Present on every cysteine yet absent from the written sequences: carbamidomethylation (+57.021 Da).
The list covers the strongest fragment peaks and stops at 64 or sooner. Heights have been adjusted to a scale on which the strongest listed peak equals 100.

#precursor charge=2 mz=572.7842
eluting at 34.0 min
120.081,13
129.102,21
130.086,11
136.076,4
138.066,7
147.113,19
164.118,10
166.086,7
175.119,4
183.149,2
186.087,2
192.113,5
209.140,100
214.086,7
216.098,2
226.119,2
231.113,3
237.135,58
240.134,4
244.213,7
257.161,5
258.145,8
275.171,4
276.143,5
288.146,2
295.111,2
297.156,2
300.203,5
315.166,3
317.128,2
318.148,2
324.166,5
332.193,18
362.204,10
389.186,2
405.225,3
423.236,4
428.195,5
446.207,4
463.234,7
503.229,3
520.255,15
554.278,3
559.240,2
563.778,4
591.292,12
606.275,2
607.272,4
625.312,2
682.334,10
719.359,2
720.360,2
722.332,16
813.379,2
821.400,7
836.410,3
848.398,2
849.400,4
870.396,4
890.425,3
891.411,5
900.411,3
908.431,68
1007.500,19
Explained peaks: y_1 at 147.113, y_2 at 275.171, y_3 at 332.193, y_4 at 463.234, y_5 at 520.255, y_6 at 591.292, y_7 at 722.332, y_8 at 821.400, y_9 at 908.431, y_10 at 1007.500, b_2 at 237.135, b_3 at 324.166, b_4 at 423.236, b_5 at 554.278, b_6 at 625.312, b_7 at 682.334, b_8 at 813.379, b_9 at 870.396, y_1-H2O at 129.102, y_1-NH3 at 130.086, y_2-H2O at 257.161, y_2-NH3 at 258.145, y_3-NH3 at 315.166, y_4-NH3 at 446.207, y_5-NH3 at 503.229, y_9-H2O at 890.425, y_9-NH3 at 891.411, b_4-H2O at 405.225, a_2 at 209.140, precursor-H2O++ at 563.778, GQ internal at 186.087, MGQ internal at 317.128, SVM internal at 318.148, SVMA internal at 389.186
Proposed peptides: {"HVSVMAGMGQK": "99%"}
Molecular formula: C47H81N15O14S2
Calculated monoisotopic mass: 1143.5529 Da
Precursor mass error: +0.8 ppm
Explained intensity: 77%
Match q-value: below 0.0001
Measured neutral mass: 1143.554 Da

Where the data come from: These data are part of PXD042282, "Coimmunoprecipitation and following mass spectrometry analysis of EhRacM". The sample was sourced from Entamoeba histolytica HM-1:IMSS. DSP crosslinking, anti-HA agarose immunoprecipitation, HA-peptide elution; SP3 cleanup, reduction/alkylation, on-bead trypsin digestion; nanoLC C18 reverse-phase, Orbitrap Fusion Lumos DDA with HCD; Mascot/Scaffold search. Sample details: strain: HM-1:IMSS; material: trophozoites; genotype: empty vector (pEhEx-HA mock); treatment: DSP crosslinking; medium: BIS medium; extract: anti-HA co-immunoprecipitation eluate. Peptides were generated by digestion with trypsin. Spectra were acquired on Orbitrap Fusion Lumos.